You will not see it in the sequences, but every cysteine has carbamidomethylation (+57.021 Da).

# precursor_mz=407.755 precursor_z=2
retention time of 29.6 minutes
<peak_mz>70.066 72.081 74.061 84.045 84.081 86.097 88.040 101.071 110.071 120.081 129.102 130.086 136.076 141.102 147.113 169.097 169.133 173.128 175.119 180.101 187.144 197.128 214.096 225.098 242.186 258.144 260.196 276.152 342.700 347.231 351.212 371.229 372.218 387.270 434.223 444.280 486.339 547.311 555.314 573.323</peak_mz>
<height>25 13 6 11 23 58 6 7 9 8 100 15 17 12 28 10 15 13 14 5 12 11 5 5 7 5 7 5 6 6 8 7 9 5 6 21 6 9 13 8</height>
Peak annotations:
* 147.113 = y1
* 260.196 = y2
* 347.231 = y3
* 444.280 = y4
* 573.323 = y5
* 351.212 = y6²⁺
* 242.186 = b2
* 371.229 = b3
* 555.314 = b5
* 129.102 = y1-H2O
* 130.086 = y1-NH3
* 342.700 = y6-NH3²⁺
* 70.066 = immonium P
* 84.045 = immonium E-H2O
* 84.081 = immonium K-NH3
* 86.097 = immonium L/I
Plausible peptides:
#1 LKEPSIK (50%)
#2 LKEPSLK (50%)
The sequence fits with Ile and with Leu.

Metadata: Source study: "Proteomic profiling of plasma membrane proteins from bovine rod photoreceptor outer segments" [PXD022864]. The study covers Bos taurus and Mus musculus. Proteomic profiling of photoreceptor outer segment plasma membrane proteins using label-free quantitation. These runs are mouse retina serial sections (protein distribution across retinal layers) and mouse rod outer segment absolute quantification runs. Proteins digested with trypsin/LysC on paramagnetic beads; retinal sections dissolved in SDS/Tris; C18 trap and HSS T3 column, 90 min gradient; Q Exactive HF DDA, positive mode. Sample conditions: material: retina serial section; section number: 6. The sample was digested using trypsin. Acquisition: HCD on Q Exactive HF.